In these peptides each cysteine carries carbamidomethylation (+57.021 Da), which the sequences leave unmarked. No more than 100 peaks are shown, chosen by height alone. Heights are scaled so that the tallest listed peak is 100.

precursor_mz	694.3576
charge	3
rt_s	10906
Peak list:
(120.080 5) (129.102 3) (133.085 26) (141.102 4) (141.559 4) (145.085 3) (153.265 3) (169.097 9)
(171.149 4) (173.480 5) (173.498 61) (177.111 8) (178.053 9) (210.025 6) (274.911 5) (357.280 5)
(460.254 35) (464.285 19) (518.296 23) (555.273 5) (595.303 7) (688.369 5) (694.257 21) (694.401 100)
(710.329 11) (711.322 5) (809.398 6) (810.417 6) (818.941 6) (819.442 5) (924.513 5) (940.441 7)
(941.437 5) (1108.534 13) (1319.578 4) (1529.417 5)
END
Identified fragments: 595.303 y5; 710.329 y6; 809.398 y7; 940.441 y8; 1108.534 y10; 171.149 a2; 120.080 immonium F; 941.437 y8 iso1
Proposed sequence: VVLQDFTGIPAMVDFAAMR [90%]
Precursor mass error: +1.2 ppm; Cleavages seen: 5 of 18; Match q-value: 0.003; Organism: Mus musculus

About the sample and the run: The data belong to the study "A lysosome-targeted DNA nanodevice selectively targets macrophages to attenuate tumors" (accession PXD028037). The sample comes from Mus musculus. Enzymatic digestion was performed using trypsin. For these measurements the instrument was Orbitrap Fusion Lumos and fragmentation was done by HCD.